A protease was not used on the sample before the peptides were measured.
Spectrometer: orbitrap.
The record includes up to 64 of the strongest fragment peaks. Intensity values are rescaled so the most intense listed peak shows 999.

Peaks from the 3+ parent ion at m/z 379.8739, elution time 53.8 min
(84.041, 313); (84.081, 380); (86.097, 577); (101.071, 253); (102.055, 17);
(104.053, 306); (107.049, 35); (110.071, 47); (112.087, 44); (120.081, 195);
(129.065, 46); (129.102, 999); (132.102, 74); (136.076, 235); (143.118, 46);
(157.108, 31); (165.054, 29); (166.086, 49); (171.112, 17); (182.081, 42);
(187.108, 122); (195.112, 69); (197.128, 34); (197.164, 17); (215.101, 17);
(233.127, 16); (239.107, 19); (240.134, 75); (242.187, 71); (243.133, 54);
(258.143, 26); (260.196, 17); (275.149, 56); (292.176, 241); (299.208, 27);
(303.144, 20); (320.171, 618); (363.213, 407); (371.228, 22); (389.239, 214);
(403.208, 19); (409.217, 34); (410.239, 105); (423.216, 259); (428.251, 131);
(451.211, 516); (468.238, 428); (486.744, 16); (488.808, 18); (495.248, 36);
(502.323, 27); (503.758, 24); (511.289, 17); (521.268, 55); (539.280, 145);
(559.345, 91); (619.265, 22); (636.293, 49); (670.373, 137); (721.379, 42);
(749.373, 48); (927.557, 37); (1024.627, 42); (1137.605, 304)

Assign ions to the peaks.
132.102 (y1); 389.239 (y3); 502.323 (y4); 559.345 (y5); 320.171 (b2); 451.211 (b3); 636.293 (b5); 749.373 (b6); 503.758 (b8(2+)); 243.133 (y2-H2O); 371.228 (y3-H2O); 670.373 (y6-NH3); 303.144 (b2-NH3); 619.265 (b5-NH3); 495.248 (b8-NH3(2+)); 292.176 (a2); 423.216 (a3); 721.379 (a6); 1137.605 (precursor); 143.118 (int. GL-CO); 171.112 (int. GL); 240.134 (int. KE-H2O); 242.187 (int. LK); 258.143 (int. KE); 299.208 (int. GLK); 428.251 (int. GLKE); 84.081 (immonium K-NH3); 86.097 (immonium L/I); 101.071 (immonium Q); 102.055 (immonium E); 104.053 (immonium M); 112.087 (immonium R-NH3); 136.076 (immonium Y)

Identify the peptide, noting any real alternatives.
RYMQGLKEL (prob. 0.99)

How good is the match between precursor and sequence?
theoretical_mz=379.8743; error=-1.2 ppm.

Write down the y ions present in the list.
y1, y3, y4 and y5.